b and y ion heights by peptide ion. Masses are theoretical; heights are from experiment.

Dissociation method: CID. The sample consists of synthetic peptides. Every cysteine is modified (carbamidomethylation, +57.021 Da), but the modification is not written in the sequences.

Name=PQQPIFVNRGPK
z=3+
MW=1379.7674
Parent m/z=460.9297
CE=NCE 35
Ion m/z	Abundance	assignment
147.11	9	y1
151.10	1	y3++
226.12	415	b2
229.15	5	y4++
244.17	20	y2
286.17	16	y5++
301.19	29	y3
335.70	109	y6++
354.18	299	b3
409.24	192	y7++
451.23	163	b4
457.29	3	y4
465.78	8	y8++
514.31	728	y9++
540.80	32	b9++
564.31	184	b5
569.31	428	b10++
571.33	239	y5
578.34	1000	y10++
642.36	722	y11++
670.40	172	y6
711.38	131	b6
810.45	7	b7
817.47	226	y7
924.49	1	b8
930.55	10	y8
1027.60	42	y9
1155.66	1	y10

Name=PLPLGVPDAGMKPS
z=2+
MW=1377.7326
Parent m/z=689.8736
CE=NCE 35
Ion m/z	Abundance	assignment
203.10	10	y2
211.14	25	b2
308.20	10	b3
331.20	18	y3
353.17	1	y7++
401.69	2	y8++
421.28	21	b4
451.23	2	y9++
462.24	3	y4
478.30	24	b5
519.26	9	y5
536.28	1	y11++
577.37	153	b6
584.81	1000	y12++
588.83	4	b12++
590.30	56	y6
637.35	15	b13++
641.35	22	y13++
674.42	4	b7
705.32	4	y7
789.45	33	b8
802.38	304	y8
860.49	9	b9
901.44	26	y9
917.51	4	b10
958.47	99	y10
1048.55	28	b11
1071.55	13	y11
1168.60	188	y12
1176.64	45	b12
1281.69	1	y13

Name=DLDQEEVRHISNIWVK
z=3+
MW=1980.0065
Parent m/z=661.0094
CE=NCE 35
Ion m/z	Abundance	assignment
229.12	44	b2
246.18	14	y2
273.18	1	y4++
344.15	28	b3
373.71	2	y6++
430.26	9	y7++
432.26	24	y3
472.20	7	b4
493.23	8	b8++
498.78	24	y8++
545.34	11	y4
561.76	208	b9++
576.84	104	y9++
601.25	32	b5
618.30	174	b10++
626.37	161	y10++
690.89	173	y11++
718.84	57	b12++
730.29	16	b6
746.42	345	y6
755.41	264	y12++
775.38	211	b13++
819.44	272	y13++
829.36	13	b7
859.50	137	y7
868.42	253	b14++
876.96	1000	y14++
917.96	271	b15++
933.50	5	y15++
985.46	35	b8
996.56	32	y8
1122.52	41	b9
1152.66	1	y9
1235.60	8	b10
1251.73	1	y10
1322.63	4	b11
1436.68	1	b12
1549.76	1	b13

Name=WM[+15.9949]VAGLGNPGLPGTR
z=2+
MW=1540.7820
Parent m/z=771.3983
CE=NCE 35
Ion m/z	Abundance	assignment
276.17	7	y2
333.19	15	y3
334.12	114	b2
349.20	1	y7++
406.22	6	y8++
430.24	1000	y4
433.19	89	b3
491.28	7	y10++
504.23	96	b4
519.79	9	y11++
543.32	83	y5
555.31	16	y12++
561.25	44	b5
600.35	76	y6
674.33	217	b6
678.36	54	y14++
697.40	802	y7
731.35	105	b7
811.44	154	y8
845.40	306	b8
868.46	542	y9
942.45	26	b9
981.55	105	y10
999.47	41	b10
1038.57	319	y11
1109.61	263	y12
1112.56	662	b11
1208.67	267	y13
1209.61	128	b12
1266.63	14	b13
1355.71	6	y14
1367.68	39	b14

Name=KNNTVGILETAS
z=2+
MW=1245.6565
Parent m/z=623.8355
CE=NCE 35
Ion m/z	Abundance	assignment
177.09	1	y2
243.15	22	b2
278.13	36	y3
357.19	11	b3
364.21	11	b7++
407.18	61	y4
458.24	85	b4
485.27	15	b9++
520.26	279	y5
535.80	83	b10++
557.30	384	b5
571.31	198	b11++
614.33	1000	b6
633.35	8	y6
690.37	123	y7
727.41	328	b7
789.44	30	y8
840.49	135	b8
890.48	17	y9
969.54	92	b9
1004.53	5	y10
1070.58	46	b10
1118.57	2	y11
1141.62	3	b11

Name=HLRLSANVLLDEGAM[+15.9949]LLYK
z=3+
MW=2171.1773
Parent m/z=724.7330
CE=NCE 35
Ion m/z	Abundance	assignment
204.13	1	b3++
212.13	1	y3++
251.15	13	b2
304.19	5	b5++
310.18	222	y2
342.19	3	y5++
396.73	57	b7++
406.22	7	y7++
407.25	14	b3
423.26	67	y3
446.26	459	b8++
502.80	359	b9++
520.34	9	b4
528.26	35	y9++
536.34	72	y4
559.35	335	b10++
584.80	57	y10++
607.37	17	b5
616.86	418	b11++
641.34	70	y11++
678.40	20	b6
681.38	560	b12++
683.38	129	y5
709.89	137	b13++
745.41	124	b14++
754.42	81	y6
783.42	14	y14++
792.45	42	b7
811.44	295	y7
818.93	141	b15++
826.93	13	y15++
875.47	198	b16++
883.47	17	y16++
891.52	93	b8
932.01	1000	b17++
940.48	142	y8
961.52	36	y17++
1004.60	105	b9
1013.54	427	b18++
1055.51	326	y9
1117.68	22	b10
1168.59	181	y10
1232.71	29	b11
1281.68	37	y11
1361.75	1	b12
1380.74	3	y12
1565.82	1	y14

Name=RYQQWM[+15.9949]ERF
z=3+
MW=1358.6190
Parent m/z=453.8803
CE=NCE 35
Ion m/z	Abundance	assignment
166.09	57	y1
224.62	43	b3++
226.12	6	y3++
288.65	78	b4++
299.64	76	y4++
320.17	85	b2
322.19	175	y2
381.69	392	b5++
392.68	284	y5++
448.23	411	b3
451.23	12	y3
455.21	1	b6++
519.73	35	b7++
520.73	15	y7++
576.29	472	b4
598.27	1000	y4
602.27	6	y8++
762.37	45	b5
784.34	149	y5
909.40	1	b6
912.40	13	y6

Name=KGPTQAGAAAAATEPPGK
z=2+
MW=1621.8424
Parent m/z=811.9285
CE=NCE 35
Ion m/z	Abundance	assignment
283.18	37	b3
301.19	113	y3
384.22	12	b4
391.71	3	b9++
398.24	811	y4
421.22	1	y9++
427.23	9	b10++
456.74	1	y10++
462.75	11	b11++
492.26	3	y11++
498.27	6	b12++
512.28	19	b5
527.28	26	y5
556.29	6	y13++
583.32	43	b6
620.32	6	y14++
628.33	47	y6
640.34	14	b7
661.84	11	b15++
699.37	70	y7
710.36	16	b16++
711.38	53	b8
719.37	40	y16++
738.88	19	b17++
747.88	49	y17++
770.40	73	y8
782.42	52	b9
841.44	82	y9
853.45	62	b10
912.48	91	y10
924.49	60	b11
983.52	36	y11
995.53	96	b12
1040.54	129	y12
1096.57	83	b13
1111.57	96	y13
1225.62	1000	b14
1239.63	17	y14
1322.67	34	b15
1340.68	4	y15
1419.72	1	b16
1437.73	3	y16
1476.74	9	b17
1494.75	20	y17

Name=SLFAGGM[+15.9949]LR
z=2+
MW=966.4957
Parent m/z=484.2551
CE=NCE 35
Ion m/z	Abundance	assignment
175.12	14	y1
201.12	183	b2
275.14	6	y5++
288.20	29	y2
310.66	2	y6++
348.19	289	b3
384.20	1000	y7++
419.23	284	b4
435.24	21	y3
440.74	16	y8++
476.25	96	b5
492.26	119	y4
533.27	7	b6
549.28	596	y5
620.32	418	y6
680.31	19	b7
767.39	472	y7
793.39	26	b8